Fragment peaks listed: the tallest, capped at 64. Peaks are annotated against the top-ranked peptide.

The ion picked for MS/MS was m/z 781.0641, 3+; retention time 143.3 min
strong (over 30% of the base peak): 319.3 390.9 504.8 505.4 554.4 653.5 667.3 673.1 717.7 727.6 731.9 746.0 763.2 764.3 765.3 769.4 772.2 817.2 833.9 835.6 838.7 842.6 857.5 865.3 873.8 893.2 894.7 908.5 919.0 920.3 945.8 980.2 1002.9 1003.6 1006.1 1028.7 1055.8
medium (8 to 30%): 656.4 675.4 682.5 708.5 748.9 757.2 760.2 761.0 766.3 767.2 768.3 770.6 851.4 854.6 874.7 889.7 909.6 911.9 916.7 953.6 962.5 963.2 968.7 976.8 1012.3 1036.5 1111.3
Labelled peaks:
319.3,y3 +SGR
505.4,y5 +SV
851.4,y7 +C[+57.0215]W
908.5,y8 +G
1036.5,y10 +GA
727.6,b5
653.5,b11²⁺
717.7,b13²⁺ +GA
746.0,b14²⁺ +G
919.0,b16²⁺ +C[+57.0215]W
1012.3,b18²⁺ +SV
1055.8,b19²⁺ +S
673.1,b12-H2O²⁺
708.5,b13-H2O²⁺
817.2,b15-H2O²⁺
953.6,b17-H2O²⁺
962.5,y9-NH3 or b17²⁺
909.6,y8 13C
Match: [+229.1629]-GLTLLFASGDTGAGC[+57.0215]WSVSGR
Certainty: 90%
Modifications: a TMT 6/10/11-plex tag on the N-terminus and carbamidomethylation on C15; Matched intensity: 28%; Backbone bonds with an ion: 7 of 20; Residues whose order the peaks leave open: G1-L5, F6-T11, G12-A13, C15-W16, S17-V18, G20-R21

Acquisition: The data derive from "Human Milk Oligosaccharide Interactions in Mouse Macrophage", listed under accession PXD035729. Biological source: Mus musculus. Recorded for this sample: strain: RAW 264.7; material: macrophage cells; extract: streptavidin enrichment of probe-crosslinked proteins. The proteins had been digested by trypsin. The technique used to fragment the peptides was CID. Fragments were measured at unit resolution, so match them within 0.5 m/z.